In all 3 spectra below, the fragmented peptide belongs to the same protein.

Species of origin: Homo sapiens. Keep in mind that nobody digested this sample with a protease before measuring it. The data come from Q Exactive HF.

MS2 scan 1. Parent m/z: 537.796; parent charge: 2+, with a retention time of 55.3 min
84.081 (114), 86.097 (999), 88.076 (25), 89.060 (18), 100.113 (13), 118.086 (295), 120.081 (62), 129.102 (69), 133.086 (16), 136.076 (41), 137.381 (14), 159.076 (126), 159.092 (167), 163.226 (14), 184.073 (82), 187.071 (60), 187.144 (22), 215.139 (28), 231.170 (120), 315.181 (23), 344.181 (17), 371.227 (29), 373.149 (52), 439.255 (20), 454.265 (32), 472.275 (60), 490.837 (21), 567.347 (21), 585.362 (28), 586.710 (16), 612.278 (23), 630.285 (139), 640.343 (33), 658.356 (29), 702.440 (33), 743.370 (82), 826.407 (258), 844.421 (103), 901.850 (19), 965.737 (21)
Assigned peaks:
118.086,y1
231.170,y2
702.440,y6
187.071,b2
373.149,b3
630.285,b5
743.370,b6
844.421,b7
612.278,b5-H2O
826.407,b7-H2O
159.076,a2
187.144,internal LT-CO
215.139,internal LT
315.181,internal WK
344.181,internal ELT
371.227,internal KEL
472.275,internal KELT
84.081,immonium K-NH3
86.097,immonium L/I
159.092,immonium W
Sequences that fit:
1) DAWKELTIV, confident, 99%

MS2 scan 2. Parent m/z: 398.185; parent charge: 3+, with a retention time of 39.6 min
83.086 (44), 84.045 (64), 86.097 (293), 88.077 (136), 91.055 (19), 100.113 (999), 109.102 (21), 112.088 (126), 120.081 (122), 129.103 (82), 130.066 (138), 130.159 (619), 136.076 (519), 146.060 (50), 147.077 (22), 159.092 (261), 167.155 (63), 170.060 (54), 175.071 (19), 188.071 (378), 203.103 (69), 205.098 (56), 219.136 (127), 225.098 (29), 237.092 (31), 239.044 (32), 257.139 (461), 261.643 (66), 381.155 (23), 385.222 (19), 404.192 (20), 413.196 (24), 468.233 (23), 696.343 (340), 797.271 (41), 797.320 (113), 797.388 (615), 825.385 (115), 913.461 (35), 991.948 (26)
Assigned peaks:
205.098,y1
175.071,b2
468.233,b4
696.343,b6
825.385,b7
413.196,b7(2+)
404.192,b7-H2O(2+)
147.077,a2
797.388,a7
385.222,internal RLD
84.045,immonium E-H2O
86.097,immonium L/I
112.088,immonium R-NH3
136.076,immonium Y
159.092,immonium W
Sequences that fit:
1) SSHRLDEYW, confident, 99%

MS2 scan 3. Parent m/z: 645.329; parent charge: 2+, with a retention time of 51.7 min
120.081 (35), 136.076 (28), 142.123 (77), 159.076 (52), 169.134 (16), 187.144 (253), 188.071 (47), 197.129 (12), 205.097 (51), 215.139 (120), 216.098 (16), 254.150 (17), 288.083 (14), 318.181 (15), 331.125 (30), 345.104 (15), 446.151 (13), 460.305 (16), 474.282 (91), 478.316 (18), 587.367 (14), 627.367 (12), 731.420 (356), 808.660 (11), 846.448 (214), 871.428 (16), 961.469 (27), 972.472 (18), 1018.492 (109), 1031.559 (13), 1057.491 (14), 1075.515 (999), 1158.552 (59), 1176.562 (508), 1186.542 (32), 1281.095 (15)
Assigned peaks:
205.097,y1
318.181,y2
474.282,y3
587.367,y4
731.420,y6
846.448,y7
961.469,y8
1018.492,y9
1075.515,y10
1176.562,y11
215.139,b2
972.472,b10
627.367,y5-NH3
1158.552,y11-H2O
197.129,b2-H2O
254.150,b3-H2O
187.144,a2
159.076,internal TG
216.098,internal TGG
288.083,internal GDD
331.125,internal TGGD
345.104,internal GGDD
Sequences that fit:
1) ITGGDDSGIRLW, confident, 99%

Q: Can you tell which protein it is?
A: tRNA (34-2'-O)-methyltransferase regulator WDR6 (WDR6, Q9NNW5).

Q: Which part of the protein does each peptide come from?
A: DAWKELTIV (168-176), ITGGDDSGIRLW (314-325), SSHRLDEYW (836-844).

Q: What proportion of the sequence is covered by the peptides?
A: Residue count: 30 covered of 1121 total (3%).